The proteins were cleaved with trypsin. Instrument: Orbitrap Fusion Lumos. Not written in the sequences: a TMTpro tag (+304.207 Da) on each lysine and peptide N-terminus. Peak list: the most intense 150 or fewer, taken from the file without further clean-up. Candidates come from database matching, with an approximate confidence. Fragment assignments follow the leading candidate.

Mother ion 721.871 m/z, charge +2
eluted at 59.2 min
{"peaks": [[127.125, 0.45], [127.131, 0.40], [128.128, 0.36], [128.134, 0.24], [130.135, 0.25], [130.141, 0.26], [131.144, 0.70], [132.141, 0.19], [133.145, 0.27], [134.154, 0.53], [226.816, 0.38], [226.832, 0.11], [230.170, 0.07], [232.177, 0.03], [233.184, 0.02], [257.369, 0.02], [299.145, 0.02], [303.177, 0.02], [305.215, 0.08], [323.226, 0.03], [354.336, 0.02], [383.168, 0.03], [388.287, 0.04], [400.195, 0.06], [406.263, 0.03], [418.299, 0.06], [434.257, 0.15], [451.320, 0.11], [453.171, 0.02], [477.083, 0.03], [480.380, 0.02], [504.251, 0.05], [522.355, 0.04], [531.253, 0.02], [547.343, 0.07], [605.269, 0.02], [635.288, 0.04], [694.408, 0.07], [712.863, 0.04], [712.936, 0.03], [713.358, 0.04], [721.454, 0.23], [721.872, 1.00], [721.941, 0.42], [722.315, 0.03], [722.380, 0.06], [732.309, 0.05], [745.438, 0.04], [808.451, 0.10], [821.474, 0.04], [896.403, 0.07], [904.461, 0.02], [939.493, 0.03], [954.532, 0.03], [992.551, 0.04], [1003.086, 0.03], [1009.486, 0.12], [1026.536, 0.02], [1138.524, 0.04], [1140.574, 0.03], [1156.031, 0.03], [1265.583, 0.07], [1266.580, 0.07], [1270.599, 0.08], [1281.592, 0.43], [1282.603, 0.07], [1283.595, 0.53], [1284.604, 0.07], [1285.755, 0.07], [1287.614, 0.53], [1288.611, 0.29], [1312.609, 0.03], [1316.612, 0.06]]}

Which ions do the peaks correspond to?
parent 2+	721.872
reporter ion	131.144
reporter ion	134.154
reporter ion	127.125
reporter ion	127.131
reporter ion	128.128
reporter ion	133.145
reporter ion	130.141
reporter ion	130.135
reporter ion	128.134
reporter ion	132.141
b1	434.257
y8	1009.486
b4	808.451
cleaved tag	305.215
b3	694.408
b2	547.343
y7	896.403
y3-NH3	400.195
parent 2+ isotope	722.380
y6-NH3	732.309
y4	504.251
parent-NH3 2+	713.358
parent-H2O 2+	712.863
y5	635.288
b5	939.493
a1	406.263
b7	1140.574
y2	303.177

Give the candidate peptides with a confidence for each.
EIFNMSNQR, probability 99%